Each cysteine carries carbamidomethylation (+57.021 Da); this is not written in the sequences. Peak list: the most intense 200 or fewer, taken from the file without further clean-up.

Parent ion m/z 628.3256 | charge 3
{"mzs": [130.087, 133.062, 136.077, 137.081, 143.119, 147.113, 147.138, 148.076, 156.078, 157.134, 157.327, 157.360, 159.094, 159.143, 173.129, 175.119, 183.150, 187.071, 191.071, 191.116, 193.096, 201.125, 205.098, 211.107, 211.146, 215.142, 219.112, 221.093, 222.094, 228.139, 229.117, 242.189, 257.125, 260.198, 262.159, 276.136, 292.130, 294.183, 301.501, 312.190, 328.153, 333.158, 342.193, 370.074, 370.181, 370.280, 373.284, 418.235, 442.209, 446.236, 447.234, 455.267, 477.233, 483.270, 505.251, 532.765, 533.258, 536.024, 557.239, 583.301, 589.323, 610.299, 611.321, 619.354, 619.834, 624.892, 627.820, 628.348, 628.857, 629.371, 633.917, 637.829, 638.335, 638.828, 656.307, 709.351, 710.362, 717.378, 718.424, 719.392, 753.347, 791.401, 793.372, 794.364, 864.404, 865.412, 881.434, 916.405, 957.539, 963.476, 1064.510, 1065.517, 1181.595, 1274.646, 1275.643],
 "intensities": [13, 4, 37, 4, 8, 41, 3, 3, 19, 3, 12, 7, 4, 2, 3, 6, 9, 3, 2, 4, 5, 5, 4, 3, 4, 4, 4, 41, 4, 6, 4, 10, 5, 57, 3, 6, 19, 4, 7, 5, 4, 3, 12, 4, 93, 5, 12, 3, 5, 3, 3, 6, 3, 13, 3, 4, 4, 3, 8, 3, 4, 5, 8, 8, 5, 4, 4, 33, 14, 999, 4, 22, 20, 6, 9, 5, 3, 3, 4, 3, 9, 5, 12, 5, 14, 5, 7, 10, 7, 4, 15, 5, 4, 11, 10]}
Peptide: YGAFGLPITVAHVDGQTH
Assignment confidence: firm, 99%
Mods: none
Theoretical neutral mass: 1881.9373 Da
Matched intensity: 15%
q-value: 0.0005
Source protein: Glutathione S-transferase kappa 1 (GSTK1, Q9Y2Q3)
Residues: 178-195
Species: Homo sapiens
Cleavage: one end was not made by the enzyme
What each peak is: 136.077: immonium Y | 137.081: immonium Y+i | 156.078: y1 | 193.096: y3²⁺ | 221.093: b2 | 257.125: y2 | 276.136: int. GAF | 292.130: b3 | 333.158: int. GAFG | 442.209: y4 | 532.765: y10²⁺ | 557.239: y5 | 637.829: y12²⁺ | 638.335: y12²⁺+i | 656.307: y6 | 793.372: y7 | 864.404: y8 | 865.412: y8+i | 963.476: y9 | 1064.510: y10 | 1065.517: y10+i | 1274.646: y12 | 1275.643: y12+i

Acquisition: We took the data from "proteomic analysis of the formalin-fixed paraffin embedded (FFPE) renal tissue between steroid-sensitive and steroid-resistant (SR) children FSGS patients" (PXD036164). Taxon: Homo sapiens. Conditions of this sample: material: kidney biopsy, formalin-fixed paraffin-embedded; clinical group: focal segmental glomerulosclerosis (children). Protease: trypsin. The peptide ions were fragmented by HCD; the mass spectrometer was Q Exactive HF.